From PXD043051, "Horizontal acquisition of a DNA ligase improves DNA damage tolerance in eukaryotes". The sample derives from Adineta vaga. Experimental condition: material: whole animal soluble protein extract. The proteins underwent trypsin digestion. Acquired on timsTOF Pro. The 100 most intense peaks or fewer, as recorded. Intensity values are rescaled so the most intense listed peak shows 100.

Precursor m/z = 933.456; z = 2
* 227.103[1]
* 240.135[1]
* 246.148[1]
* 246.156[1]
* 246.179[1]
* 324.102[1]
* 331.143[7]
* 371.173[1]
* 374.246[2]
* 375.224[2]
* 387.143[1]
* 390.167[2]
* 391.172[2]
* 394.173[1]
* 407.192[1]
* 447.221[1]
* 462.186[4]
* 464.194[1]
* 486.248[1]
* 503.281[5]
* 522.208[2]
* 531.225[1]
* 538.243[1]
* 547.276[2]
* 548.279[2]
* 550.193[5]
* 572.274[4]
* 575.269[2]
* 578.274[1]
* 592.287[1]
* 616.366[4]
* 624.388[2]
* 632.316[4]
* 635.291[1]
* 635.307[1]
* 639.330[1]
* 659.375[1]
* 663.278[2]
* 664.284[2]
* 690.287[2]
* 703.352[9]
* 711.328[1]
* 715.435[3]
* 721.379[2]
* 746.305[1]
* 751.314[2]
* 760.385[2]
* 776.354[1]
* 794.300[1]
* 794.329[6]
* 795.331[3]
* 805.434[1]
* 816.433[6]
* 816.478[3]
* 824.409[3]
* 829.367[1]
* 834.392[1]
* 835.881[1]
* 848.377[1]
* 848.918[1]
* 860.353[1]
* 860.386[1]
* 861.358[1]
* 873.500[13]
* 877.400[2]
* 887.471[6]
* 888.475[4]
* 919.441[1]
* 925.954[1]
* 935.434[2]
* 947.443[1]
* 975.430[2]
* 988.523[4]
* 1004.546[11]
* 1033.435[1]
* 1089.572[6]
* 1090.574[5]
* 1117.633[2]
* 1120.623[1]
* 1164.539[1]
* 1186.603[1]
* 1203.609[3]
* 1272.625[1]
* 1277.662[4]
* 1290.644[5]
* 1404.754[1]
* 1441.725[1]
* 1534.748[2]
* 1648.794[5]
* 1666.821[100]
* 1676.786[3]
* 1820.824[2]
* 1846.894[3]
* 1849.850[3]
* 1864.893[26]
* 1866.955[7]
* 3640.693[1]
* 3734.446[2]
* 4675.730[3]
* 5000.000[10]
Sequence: AVC(cam)MLSNTTAIAEAWAR with an M+1 precursor
Reliability: 90%
Share of listed intensity explained: 29% | Bond coverage: 12 of 16
Labelled peaks: [(246.156, "y2+"), (331.143, "b3+"), (462.186, "b4+"), (486.248, "y4-NH3+"), (503.281, "y4+"), (547.276, "a5+"), (548.279, "a5+ M+1"), (575.269, "b5+"), (632.316, "y5+"), (703.352, "y6+"), (776.354, "b7+"), (816.433, "y7+"), (860.353, "b8-NH3+"), (861.358, "b8-NH3+ M+1"), (877.400, "b8+"), (887.471, "y8+"), (888.475, "y8+ M+1"), (988.523, "y9+"), (1089.572, "y10+"), (1090.574, "y10+ M+1"), (1186.603, "y11-NH3+"), (1203.609, "y11+"), (1272.625, "y12-H2O+"), (1290.644, "y12+"), (1534.748, "y14+"), (1676.786, "y15-H2O+"), (1864.893, "parent+")]